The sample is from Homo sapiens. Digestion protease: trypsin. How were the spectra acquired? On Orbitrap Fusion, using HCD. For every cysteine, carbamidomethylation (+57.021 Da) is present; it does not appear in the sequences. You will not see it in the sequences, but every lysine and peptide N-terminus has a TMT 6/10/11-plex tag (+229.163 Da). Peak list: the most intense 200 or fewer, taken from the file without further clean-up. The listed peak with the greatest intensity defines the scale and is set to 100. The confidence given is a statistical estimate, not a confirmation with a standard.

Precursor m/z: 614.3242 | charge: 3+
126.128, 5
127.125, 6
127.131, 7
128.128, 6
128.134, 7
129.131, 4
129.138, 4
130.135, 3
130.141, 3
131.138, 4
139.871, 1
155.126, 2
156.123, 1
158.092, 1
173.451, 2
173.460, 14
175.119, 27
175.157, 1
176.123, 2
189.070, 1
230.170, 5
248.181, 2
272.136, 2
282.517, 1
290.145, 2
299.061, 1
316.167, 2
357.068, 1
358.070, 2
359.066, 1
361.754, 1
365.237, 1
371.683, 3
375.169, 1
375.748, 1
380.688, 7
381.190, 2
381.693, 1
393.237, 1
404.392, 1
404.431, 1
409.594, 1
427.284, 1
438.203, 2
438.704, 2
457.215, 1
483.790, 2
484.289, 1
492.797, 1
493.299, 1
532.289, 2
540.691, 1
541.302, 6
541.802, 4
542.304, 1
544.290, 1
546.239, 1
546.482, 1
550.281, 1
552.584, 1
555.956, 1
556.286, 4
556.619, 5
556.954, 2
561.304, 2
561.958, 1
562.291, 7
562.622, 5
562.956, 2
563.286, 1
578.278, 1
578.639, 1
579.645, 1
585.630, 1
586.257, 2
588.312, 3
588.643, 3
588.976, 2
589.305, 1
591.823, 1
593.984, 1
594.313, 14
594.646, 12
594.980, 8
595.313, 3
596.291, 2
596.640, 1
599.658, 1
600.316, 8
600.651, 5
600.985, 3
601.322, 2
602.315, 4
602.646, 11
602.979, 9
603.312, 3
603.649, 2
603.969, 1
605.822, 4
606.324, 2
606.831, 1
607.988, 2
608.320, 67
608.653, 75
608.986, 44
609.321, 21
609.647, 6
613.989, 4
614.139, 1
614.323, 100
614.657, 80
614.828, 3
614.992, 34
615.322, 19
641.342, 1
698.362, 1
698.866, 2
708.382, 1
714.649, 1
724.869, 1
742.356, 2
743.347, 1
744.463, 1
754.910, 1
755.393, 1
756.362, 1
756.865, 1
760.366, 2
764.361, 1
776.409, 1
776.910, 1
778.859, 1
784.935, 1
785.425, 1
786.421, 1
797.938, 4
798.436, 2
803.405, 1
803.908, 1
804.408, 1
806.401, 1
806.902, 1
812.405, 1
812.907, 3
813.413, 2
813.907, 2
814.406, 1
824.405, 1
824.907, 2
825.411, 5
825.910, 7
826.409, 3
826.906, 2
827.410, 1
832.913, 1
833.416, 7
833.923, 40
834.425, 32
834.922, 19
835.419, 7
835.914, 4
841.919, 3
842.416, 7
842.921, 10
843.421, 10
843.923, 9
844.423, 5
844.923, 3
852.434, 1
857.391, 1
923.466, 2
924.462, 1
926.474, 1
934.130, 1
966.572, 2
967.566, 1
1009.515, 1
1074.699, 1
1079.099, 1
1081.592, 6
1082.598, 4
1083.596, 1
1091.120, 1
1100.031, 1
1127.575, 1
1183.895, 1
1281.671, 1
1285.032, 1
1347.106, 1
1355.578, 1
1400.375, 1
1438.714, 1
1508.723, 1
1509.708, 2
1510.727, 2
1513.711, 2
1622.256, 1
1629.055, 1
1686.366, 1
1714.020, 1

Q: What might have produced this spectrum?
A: YKSEDEANRDR
P(correct): 0.99

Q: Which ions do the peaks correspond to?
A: tag reporter 126.13, tag reporter 127.13, tag reporter 127.13, tag reporter 128.13, tag reporter 128.13, tag reporter 129.13, tag reporter 129.14, tag reporter 130.14, tag reporter 130.14, tag reporter 131.14, y1-NH3 158.09, y1 175.12, y1 M+1 176.12, tag ion 230.17, y2-H2O 272.14, y2 290.15, y5++ 316.17, a1 365.24, y6-H2O++ 371.68, b2++ 375.75, y6++ 380.69, y6++ M+1 381.19, y6++ M+2 381.69, b1 393.24, y7++ 438.20, y7++ M+1 438.70, internal-ANRD 457.22, b4++ 483.79, b4++ M+1 484.29, b5-H2O++ 532.29, b5++ 541.30, b5++ M+1 541.80, b5++ M+2 542.30, y9++ 546.24, b6++ 605.82, b6++ M+1 606.32, b6++ M+2 606.83, precursor-H2O+++ 608.32, precursor-H2O+++ M+1 608.65, precursor-H2O+++ M+2 608.99, precursor-H2O+++ M+3 609.32, precursor+++ 614.32, precursor+++ M+1 614.66, precursor+++ M+2 614.99, precursor+++ M+3 615.32, b7++ 641.34, b8++ 698.36, b8++ M+1 698.87, y10++ 724.87, y6-H2O 742.36, y6-NH3 743.35, y6 760.37, b9++ 776.41, b9++ M+1 776.91, b10-NH3++ 825.41, b10-NH3++ M+1 825.91, b10-NH3++ M+2 826.41, b10-NH3++ M+3 826.91, b10++ 833.92, b10++ M+1 834.43, b10++ M+2 834.92, b10++ M+3 835.42, y7-H2O 857.39, b4 966.57, b5 1081.59, b5 M+1 1082.60, b5 M+2 1083.60, b7 1281.67

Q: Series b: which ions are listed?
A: b1, b2, b4, b5, b6, b7, b8, b9 and b10.